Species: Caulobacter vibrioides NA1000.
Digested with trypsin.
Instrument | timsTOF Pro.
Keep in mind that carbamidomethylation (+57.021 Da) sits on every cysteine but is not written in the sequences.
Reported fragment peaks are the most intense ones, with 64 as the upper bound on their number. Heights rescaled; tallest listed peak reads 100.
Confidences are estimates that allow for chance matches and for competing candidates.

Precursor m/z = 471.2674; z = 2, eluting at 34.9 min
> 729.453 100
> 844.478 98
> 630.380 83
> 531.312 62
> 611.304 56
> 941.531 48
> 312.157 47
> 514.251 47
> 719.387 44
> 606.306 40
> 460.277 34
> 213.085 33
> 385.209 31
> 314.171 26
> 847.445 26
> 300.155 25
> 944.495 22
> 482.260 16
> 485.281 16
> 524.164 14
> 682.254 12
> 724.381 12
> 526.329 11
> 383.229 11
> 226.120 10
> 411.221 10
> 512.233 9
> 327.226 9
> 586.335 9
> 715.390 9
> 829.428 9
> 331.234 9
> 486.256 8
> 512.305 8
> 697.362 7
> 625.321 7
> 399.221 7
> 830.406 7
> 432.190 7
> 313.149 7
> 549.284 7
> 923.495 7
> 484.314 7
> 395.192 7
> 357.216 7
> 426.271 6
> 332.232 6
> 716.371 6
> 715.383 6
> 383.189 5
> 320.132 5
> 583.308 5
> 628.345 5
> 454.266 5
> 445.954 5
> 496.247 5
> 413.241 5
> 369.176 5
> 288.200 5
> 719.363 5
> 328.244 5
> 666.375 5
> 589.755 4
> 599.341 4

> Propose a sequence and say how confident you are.
PDVVAELAK (near certain)

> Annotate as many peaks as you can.
213.085 b2 | 300.155 VAE internal | 312.157 b3 | 314.171 DVV internal | 331.234 y3 | 383.229 a4 | 385.209 DVVA internal | 399.221 VVAE internal | 411.221 b4 | 413.241 VAEL internal | 454.266 a5 | 460.277 y4 | 482.260 b5 | 531.312 y5 | 583.308 a6 | 611.304 b6 | 630.380 y6 | 724.381 b7 | 729.453 y7 | 844.478 y8 | 941.531 precursor

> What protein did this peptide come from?
NAD/NADH-dependent eicosanoid dehydrogenase (CCNA_02095, A0A0H3C864), residues 209 to 217.

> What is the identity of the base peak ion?
The signal at m/z 729.453 corresponds to y7, namely the last 7 residues (VVAELAK), charge 1+.

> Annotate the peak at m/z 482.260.
Assignment for m/z 482.260: b5, i.e. the first 5 residues (PDVVA), charge 1+.